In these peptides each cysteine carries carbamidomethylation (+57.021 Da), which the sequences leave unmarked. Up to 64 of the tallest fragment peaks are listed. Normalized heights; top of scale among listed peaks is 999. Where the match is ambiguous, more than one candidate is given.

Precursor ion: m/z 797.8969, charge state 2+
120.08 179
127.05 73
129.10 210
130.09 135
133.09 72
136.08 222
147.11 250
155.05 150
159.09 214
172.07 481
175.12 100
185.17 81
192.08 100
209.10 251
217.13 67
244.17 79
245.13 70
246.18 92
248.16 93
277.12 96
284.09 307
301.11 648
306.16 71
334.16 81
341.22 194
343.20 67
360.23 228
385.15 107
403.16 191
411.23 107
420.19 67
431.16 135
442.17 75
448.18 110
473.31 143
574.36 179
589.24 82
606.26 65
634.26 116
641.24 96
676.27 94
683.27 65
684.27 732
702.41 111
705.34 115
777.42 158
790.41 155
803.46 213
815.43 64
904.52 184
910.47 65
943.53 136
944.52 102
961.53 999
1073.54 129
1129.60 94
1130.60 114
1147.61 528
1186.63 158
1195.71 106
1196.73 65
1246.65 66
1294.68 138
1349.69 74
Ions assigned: 147.11 y1, 246.18 y2, 360.23 y3, 473.31 y4, 574.36 y5, 702.41 y6, 803.46 y7, 904.52 y8, 961.53 y9, 1147.61 y10, 1294.68 y11, 172.07 b2, 301.11 b3, 448.18 b4, 634.26 b5, 129.10 y1-H2O, 130.09 y1-NH3, 343.20 y3-NH3, 943.53 y9-H2O, 1129.60 y10-H2O, 155.05 b2-NH3, 284.09 b3-NH3, 431.16 b4-NH3, 420.19 a4, 277.12 int. EF, 306.16 int. FW-CO, 334.16 int. FW, 120.08 immonium F, 159.09 immonium W, 1130.60 y10-H2O iso1
Assignment: GNEFWGTTQTLNVK - confident, 99%
Modified residues: none
Chemical formula: C71H107N19O23
Residues whose order the peaks leave open: G1-N2

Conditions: Source organism: Homo sapiens. The sample: run type: fraction series; strain: HEK293; material: cells; dose: 250 µg peptide; fraction: 05. Protease: trypsin. Note that fragmentation was by HCD.